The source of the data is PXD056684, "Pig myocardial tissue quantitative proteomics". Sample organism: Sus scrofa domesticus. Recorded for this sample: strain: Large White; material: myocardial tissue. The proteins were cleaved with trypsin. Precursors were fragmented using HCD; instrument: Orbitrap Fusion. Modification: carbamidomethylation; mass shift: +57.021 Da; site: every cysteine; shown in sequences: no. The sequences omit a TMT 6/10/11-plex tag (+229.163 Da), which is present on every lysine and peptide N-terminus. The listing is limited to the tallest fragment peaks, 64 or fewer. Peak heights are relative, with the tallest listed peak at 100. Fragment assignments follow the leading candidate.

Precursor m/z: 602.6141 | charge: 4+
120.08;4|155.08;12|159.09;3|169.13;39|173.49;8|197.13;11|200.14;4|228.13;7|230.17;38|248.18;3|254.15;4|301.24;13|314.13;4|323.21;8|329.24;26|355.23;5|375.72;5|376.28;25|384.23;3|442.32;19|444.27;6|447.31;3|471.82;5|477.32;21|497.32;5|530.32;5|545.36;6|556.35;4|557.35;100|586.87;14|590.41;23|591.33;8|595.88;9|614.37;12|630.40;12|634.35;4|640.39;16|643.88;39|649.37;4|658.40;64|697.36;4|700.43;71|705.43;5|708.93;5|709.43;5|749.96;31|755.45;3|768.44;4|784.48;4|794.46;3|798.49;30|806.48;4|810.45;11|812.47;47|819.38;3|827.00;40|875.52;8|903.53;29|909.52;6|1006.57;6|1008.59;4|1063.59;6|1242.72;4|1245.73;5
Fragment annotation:
ion	m/z
y1+	376.28
y2+	477.32
y3+	590.41
y4+	705.43
y5+	806.48
y6+	903.53
y7++	530.32
y8++	586.87
y9++	643.88
y10++	700.43
y11++	749.96
y12++	798.49
y13++	827.00
y14++	875.52
b1+	329.24
b2+	442.32
b3+	557.35
b4+	658.40
b5+	755.45
b6+	812.47
b7+	909.52
b8+	1008.59
b4-H2O+	640.39
b6-H2O+	794.46
a1+	301.24
a4+	630.40
a6+	784.48
int. PG	155.08
int. PV-CO	169.13
int. PV	197.13
int. LN-CO	200.14
int. LN	228.13
int. GPV	254.15
int. DTP	314.13
int. NLR	384.23
int. LNLR	497.32
tag ion	230.17
Plausible peptides:
* VLDTPGPVLNLRPTDITK (prob. 99%)
Mods: only the fixed ones; Mass error: +0.9 ppm; Explained intensity: 84%; Cleavages seen: 17 of 17; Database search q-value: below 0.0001; Order not fixed by the main ion series: none